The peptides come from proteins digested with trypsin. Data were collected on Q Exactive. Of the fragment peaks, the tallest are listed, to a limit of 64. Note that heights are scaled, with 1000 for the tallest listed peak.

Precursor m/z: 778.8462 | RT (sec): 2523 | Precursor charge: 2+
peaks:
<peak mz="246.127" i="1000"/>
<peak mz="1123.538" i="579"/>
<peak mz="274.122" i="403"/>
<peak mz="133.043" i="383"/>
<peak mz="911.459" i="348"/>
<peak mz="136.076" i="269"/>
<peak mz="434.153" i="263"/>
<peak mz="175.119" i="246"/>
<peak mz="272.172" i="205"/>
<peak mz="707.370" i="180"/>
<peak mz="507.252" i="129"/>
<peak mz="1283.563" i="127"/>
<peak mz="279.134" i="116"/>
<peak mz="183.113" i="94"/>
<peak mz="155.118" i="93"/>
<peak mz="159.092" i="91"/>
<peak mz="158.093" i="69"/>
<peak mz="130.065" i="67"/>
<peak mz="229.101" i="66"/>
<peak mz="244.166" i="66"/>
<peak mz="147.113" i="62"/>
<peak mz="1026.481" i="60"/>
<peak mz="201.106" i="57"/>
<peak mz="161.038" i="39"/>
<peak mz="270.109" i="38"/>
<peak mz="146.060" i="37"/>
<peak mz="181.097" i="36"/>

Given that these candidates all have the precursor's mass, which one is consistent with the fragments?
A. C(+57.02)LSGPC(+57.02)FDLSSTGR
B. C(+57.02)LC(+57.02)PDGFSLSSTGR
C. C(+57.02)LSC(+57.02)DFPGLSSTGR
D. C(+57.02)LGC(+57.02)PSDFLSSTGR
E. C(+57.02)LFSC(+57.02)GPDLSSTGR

C(+57.02)LC(+57.02)PDGFSLSSTGR, choice B.

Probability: 0.99
Fragment matches: 133.043 -> a1 | 158.093 -> y1-NH3 | 175.119 -> y1 | 246.127 -> a2 | 270.109 -> int. PDG | 274.122 -> b2 | 434.153 -> b3 | 507.252 -> y5 | 707.370 -> y7 | 911.459 -> y9 | 1026.481 -> y10 | 1123.538 -> y11 | 1283.563 -> y12